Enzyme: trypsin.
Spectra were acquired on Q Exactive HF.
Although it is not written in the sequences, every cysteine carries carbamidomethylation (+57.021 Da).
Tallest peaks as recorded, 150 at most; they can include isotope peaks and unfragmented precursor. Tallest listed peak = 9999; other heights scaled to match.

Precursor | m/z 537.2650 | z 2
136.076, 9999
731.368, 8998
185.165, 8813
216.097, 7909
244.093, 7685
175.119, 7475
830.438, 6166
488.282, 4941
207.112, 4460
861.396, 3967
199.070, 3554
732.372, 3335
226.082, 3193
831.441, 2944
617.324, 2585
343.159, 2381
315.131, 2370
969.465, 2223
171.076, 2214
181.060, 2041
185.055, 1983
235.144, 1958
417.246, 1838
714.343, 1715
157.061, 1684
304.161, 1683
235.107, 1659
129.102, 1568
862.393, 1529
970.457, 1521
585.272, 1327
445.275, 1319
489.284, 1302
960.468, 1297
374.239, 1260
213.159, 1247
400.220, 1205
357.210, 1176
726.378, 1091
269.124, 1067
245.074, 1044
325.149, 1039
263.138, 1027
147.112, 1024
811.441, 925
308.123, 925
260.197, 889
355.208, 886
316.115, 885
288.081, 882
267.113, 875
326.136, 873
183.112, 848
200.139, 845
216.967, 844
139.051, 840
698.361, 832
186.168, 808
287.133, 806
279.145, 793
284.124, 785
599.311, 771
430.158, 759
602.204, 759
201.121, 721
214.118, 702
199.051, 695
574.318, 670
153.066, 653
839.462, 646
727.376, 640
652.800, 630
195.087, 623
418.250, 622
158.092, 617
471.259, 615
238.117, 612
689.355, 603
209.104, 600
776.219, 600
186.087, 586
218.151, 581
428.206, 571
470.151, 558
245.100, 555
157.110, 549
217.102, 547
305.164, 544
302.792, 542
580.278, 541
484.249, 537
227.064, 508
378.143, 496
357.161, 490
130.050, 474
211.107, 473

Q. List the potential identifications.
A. NEVNEALER
Match probability: 0.99

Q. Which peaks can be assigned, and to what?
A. y1 at 175.119, y2 at 304.161, y3 at 417.246, y4 at 488.282, y5 at 617.324, y6 at 731.368, y7 at 830.438, b2 at 244.093, b3 at 343.159, y1-18 at 157.110, y1-17 at 158.092, y2-17 at 287.133, y3-17 at 400.220, y4-17 at 471.259, y5-18 at 599.311, y6-17 at 714.343, b2-18 at 226.082, b2-17 at 227.064, b3-18 at 325.149, b3-17 at 326.136, a2 at 216.097, int. VN at 214.118, int. NEA at 315.131, a2 M+1 at 217.102, y2 M+1 at 305.164, y3 M+1 at 418.250, y4 M+1 at 489.284, y6 M+1 at 732.372, y7 M+1 at 831.441
Probable second peptide in the scan: IVGDDEANIK, 2+, precursor 537.28. Ions: y1 at 147.112, b2 at 213.159, y2 at 260.197, y3 at 374.239, y4 at 445.275, y5 at 574.318, y8 at 861.396, y9 at 960.468